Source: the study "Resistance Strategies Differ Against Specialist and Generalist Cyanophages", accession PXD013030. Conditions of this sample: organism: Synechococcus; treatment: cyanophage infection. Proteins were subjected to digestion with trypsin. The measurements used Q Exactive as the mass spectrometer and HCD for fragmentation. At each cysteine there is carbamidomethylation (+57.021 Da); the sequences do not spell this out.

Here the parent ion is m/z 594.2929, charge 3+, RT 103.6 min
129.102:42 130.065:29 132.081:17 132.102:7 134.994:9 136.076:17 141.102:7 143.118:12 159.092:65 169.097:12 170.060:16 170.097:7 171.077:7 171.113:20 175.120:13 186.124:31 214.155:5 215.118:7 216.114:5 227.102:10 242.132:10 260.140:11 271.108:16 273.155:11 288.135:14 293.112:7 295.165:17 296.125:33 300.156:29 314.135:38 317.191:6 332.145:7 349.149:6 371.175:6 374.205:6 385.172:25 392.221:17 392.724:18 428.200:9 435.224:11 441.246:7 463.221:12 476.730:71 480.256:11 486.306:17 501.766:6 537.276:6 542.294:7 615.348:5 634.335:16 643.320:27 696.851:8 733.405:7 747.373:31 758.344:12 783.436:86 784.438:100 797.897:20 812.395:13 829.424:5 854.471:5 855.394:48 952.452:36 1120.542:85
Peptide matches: {"WTTSGKPAPPDYYAAR": "very high"}
PTMs: none
Monoisotopic mass: 1779.8580 Da
Backbone bonds with an ion: 11 of 15
Precursor neutral mass: 1779.857 Da
Ions assigned: 175.12 -> y1; 317.19 -> y3; 480.26 -> y4; 643.32 -> y5; 758.34 -> y6; 855.39 -> y7; 428.20 -> y7^2; 952.45 -> y8; 476.73 -> y8^2; 1120.54 -> y10; 696.85 -> y13^2; 747.37 -> y14^2; 797.90 -> y15^2; 288.14 -> b2; 829.42 -> b8; 371.18 -> b3-18; 812.40 -> b8-17; 260.14 -> a2; 141.10 -> PA-28 internal; 169.10 -> PA internal; 186.12 -> GK internal; 273.16 -> SGK internal; 374.21 -> TSGK internal; 136.08 -> imm(Y); 159.09 -> imm(W)